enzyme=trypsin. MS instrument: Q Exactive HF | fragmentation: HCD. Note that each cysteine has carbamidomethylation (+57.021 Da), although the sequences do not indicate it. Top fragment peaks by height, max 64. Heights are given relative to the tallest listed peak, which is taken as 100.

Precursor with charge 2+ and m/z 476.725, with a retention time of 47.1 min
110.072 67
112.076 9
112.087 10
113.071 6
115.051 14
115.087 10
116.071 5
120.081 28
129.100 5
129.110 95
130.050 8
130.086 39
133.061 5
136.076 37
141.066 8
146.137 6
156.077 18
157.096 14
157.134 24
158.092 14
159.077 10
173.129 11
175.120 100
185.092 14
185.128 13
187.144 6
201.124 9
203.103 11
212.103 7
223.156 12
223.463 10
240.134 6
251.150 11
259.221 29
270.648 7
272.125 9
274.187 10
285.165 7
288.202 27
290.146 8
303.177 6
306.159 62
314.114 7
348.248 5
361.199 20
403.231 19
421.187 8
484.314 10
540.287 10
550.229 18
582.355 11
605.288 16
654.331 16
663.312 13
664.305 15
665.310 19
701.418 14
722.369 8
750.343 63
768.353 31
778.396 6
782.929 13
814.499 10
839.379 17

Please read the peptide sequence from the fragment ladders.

Precursor m/z = 476.725, charge = 2+, neutral mass = 951.435 Da.

y series from the C-terminal end, starting value H2O + H+ (19.018):
y1 175.120: +156.102 = R
y2 306.159: +131.039 = M
y3 421.187: +115.028 = D
y4 550.229: +129.042 = E
y5 663.312: +113.083 = L/I
y6 750.343: +87.031 = S
Step from the final y ion to the whole peptide (MH+): 202.10 = maybe T + T

From these steps alone: [202.10 Da]SLEDMR. L is written for L/I.

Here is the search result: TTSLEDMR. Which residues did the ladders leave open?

- TT: calculated 202.095, observed 202.10
Calculated mass 951.433 Da; observed 951.435 Da.

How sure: very high, 99%
What each peak is: 112.087 (immonium R-NH3), 158.092 (y1-NH3), 175.120 (y1), 185.092 (b2-H2O), 203.103 (b2), 272.125 (b3-H2O), 306.159 (y2), 421.187 (y3), 550.229 (y4), 663.312 (y5), 750.343 (y6)